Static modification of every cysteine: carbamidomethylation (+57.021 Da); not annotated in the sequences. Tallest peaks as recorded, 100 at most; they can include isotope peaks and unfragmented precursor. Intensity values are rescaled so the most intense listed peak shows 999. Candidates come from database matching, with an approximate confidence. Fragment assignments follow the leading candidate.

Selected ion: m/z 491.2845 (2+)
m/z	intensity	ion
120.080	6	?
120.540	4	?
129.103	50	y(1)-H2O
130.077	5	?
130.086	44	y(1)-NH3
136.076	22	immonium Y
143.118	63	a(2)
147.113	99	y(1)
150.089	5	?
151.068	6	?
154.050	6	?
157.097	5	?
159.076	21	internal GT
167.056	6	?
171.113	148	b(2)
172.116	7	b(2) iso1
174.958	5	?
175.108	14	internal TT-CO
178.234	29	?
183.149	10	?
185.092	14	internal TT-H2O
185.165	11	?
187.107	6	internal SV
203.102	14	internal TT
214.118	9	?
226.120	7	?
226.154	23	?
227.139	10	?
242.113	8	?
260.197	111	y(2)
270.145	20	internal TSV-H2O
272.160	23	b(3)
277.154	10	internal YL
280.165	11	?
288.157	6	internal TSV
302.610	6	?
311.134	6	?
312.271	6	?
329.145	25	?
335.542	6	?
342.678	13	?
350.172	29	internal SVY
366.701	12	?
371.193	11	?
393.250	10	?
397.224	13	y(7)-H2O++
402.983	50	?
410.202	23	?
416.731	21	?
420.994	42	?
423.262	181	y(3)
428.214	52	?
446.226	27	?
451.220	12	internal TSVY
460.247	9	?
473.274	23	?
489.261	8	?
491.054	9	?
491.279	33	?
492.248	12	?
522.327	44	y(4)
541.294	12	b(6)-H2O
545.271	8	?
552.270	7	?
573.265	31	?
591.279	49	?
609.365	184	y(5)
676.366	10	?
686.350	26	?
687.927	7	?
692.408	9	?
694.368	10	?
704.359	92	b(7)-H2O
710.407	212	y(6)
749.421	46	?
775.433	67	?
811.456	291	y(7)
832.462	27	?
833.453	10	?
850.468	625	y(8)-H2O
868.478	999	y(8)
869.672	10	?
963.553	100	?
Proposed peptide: IGTTSVYLK, 0.99
Modifications: none; Molecular formula: C45H76N10O14; Calculated mass: 980.5542 Da; Explained intensity: 77%; Observed mass: 980.554 Da

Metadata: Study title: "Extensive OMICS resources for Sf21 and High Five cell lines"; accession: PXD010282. Species listed for the study: Spodoptera frugiperda and Trichoplusia ni. The sample: strain: High Five; material: cells; extract: tryptic peptides, high pH reversed-phase prefractionated; method: MaxQuant Andromeda peak list, HCD FTMS. The enzyme used for digestion was trypsin. Where isotope peaks gave a fragment's charge, it was converted to its singly charged m/z.